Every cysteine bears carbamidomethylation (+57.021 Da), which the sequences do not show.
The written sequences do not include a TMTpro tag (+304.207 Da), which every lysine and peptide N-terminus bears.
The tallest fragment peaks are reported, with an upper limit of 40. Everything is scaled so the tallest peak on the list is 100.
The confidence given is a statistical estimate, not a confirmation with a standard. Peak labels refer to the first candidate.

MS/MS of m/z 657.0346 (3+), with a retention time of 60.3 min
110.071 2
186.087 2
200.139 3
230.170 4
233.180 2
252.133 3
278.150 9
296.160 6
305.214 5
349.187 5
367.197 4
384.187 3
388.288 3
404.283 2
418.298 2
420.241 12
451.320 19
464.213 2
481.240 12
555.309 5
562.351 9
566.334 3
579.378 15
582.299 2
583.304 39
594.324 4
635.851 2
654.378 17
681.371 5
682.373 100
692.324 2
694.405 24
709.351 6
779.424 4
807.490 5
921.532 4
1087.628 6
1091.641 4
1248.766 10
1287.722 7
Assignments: 451.32 y1 +K; 579.38 y2 +Q; 694.41 y3 +D; 807.49 y4 +L; 921.53 y5 +N; 1287.72 y9; 420.24 b1 +D; 583.30 b2 +Y; 682.37 b3 +V; 779.42 b4 +P; 562.35 y2-NH3; 635.85 y9-NH3++; 555.31 a2; 654.38 a3; 186.09 int. AN; 278.15 int. PPT-H2O; 296.16 int. PPT; 367.20 int. PPTA; 384.19 int. PTAN; 481.24 int. PPTAN; 594.32 int. PPTANL; 305.21 tag ion
Matches:
- DYVPPTANLDQK	firm, 99%
Formula: C76[13C]14H143N17[15N]4O27
Precursor mass error: +0.3 ppm
Explained intensity: 82%
Backbone bonds with an ion: 9 of 11
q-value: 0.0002
Organism: Rattus norvegicus
Observed mass: 1968.082 Da
Residues whose order the peaks leave open: P5-A7

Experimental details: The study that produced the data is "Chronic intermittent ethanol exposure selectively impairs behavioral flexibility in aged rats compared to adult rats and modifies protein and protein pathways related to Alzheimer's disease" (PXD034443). The sample derives from Rattus norvegicus. Sample conditions: material: hippocampus; time: aged (70 weeks old at start); tmt mix: ethanol gavage and water gavage rats; fraction: 22. The protein sample was treated with trypsin for digestion. MS instrument: Q Exactive HF.